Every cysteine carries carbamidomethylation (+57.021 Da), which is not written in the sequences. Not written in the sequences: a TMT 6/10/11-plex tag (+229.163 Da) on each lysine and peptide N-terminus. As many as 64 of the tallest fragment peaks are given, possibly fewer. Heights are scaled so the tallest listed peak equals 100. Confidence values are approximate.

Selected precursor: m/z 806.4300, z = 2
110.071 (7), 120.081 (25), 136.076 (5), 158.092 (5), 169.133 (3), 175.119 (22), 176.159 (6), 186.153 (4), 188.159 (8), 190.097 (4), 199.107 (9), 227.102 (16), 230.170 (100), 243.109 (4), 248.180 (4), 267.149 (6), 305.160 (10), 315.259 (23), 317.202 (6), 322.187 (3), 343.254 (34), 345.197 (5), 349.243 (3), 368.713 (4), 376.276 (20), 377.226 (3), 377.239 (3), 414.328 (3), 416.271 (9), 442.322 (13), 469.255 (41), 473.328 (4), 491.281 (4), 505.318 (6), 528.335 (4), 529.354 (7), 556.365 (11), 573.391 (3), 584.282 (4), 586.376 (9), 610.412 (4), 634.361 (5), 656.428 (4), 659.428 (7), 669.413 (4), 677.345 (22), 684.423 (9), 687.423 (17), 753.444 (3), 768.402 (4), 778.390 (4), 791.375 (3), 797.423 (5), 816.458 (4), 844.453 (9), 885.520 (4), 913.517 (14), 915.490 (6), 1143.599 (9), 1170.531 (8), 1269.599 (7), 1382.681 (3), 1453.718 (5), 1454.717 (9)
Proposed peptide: LVNQCALDFFR
Match probability: 99%
Other possibilities: none
Mods: only the fixed ones
Formula: C70[13C]4H115N18[15N]O19S
Theoretical neutral mass: 1610.8442 Da
Mass error: +0.8 ppm
Bond coverage: 10 of 10
Neutral mass: 1610.845 Da
Order not fixed by the main ion series: none
Annotated peaks:
intact tag 230.170
y3 469.255
b1 343.254
immonium F 120.081
a1 315.259
y1 175.119
b2 442.322
b3 556.365
y2-NH3 305.160
b5 844.453
b8 1143.599
b4 684.423
y9 1170.531
y10 1269.599
b6 915.490
precursor-H2O^2 797.423
y1-NH3 158.092
a4 656.428
y6 768.402
y4 584.282
a5 816.458
a2 414.328
y2 322.187
Probably mixed in: SVIGTPEFMAPEMYEEK, 3+, precursor 806.08. Ions: y1 376.276, b2 416.271, y2 505.318, b3 529.354, b4 586.376, y3 634.361, b5 687.423, b7 913.517

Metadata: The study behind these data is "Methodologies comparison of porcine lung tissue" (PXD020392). The sample originates from Sus scrofa domesticus. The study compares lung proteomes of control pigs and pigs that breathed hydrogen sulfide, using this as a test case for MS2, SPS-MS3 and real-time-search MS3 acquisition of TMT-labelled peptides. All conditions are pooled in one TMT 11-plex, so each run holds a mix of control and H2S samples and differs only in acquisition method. Proteolysis was carried out with trypsin. Instrument = Orbitrap Fusion Lumos; fragmentation = HCD.